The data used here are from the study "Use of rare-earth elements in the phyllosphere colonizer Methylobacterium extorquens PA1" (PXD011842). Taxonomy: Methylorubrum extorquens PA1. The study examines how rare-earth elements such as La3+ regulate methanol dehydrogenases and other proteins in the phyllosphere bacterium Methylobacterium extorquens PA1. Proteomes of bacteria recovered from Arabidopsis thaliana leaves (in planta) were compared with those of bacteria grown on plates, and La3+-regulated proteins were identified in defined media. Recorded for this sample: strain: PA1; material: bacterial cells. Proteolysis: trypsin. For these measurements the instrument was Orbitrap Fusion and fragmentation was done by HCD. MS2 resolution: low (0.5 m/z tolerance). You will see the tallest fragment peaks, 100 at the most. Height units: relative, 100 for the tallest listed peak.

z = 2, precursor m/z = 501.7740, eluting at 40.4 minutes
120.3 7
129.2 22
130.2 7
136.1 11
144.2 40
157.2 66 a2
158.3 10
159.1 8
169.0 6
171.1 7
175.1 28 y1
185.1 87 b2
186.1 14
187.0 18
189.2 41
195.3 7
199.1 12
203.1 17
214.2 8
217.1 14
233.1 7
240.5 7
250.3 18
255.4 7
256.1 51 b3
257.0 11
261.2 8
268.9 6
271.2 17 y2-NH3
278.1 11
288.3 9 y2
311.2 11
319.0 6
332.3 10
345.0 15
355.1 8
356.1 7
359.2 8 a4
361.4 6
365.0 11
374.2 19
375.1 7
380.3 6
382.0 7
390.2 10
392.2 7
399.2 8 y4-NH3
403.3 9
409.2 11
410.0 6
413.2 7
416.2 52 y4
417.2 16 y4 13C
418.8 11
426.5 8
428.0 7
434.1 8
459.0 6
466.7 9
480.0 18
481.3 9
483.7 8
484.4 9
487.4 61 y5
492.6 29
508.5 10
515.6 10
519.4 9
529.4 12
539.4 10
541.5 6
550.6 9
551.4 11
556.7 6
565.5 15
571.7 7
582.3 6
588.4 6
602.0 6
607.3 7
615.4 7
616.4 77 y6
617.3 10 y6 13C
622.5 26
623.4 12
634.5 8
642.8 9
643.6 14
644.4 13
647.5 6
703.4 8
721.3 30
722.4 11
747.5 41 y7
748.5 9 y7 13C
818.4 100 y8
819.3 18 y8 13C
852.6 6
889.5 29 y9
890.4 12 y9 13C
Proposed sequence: IAAMEAAGIR
Probability correct: 0.99
Could also be: none
Modified residues: none
Theoretical neutral mass: 1001.5328 Da
From protein: Succinate--CoA ligase [ADP-forming] subunit alpha (sucD, A0AAX3WME1)
Organism: Methylorubrum extorquens